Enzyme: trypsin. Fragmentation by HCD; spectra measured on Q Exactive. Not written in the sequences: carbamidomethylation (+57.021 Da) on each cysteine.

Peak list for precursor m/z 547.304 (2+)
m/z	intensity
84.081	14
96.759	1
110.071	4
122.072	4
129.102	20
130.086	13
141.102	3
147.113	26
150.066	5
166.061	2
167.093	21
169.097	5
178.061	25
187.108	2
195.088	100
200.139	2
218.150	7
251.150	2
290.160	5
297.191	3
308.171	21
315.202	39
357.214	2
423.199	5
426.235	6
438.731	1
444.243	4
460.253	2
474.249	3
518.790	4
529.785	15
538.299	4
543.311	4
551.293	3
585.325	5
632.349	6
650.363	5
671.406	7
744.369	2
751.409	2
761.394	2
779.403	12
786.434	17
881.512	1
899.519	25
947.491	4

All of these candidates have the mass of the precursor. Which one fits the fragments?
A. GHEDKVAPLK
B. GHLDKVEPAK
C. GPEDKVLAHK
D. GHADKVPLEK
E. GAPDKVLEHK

Option: B; peptide: GHLDKVEPAK.

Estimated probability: 99%
Annotated peaks:
  84.081 imm(K-NH3)
  110.071 imm(H)
  129.102 y1-H2O
  130.086 y1-NH3
  141.102 internal PA-CO
  147.113 y1
  167.093 a2
  169.097 internal PA
  195.088 b2
  200.139 y2-H2O
  218.150 y2
  251.150 internal HL
  290.160 b3-H2O
  297.191 y3-H2O
  308.171 b3
  315.202 y3
  357.214 internal LDK
  423.199 b4
  426.235 y4-H2O
  438.731 b8++
  444.243 y4
  474.249 b9++
  518.790 y9++
  538.299 prec-H2O++
  543.311 y5
  551.293 b5
  632.349 b6-H2O
  650.363 b6
  671.406 y6
  751.409 a7
  761.394 b7-H2O
  779.403 b7
  786.434 y7
  881.512 y8-H2O
  899.519 y8
  947.491 b9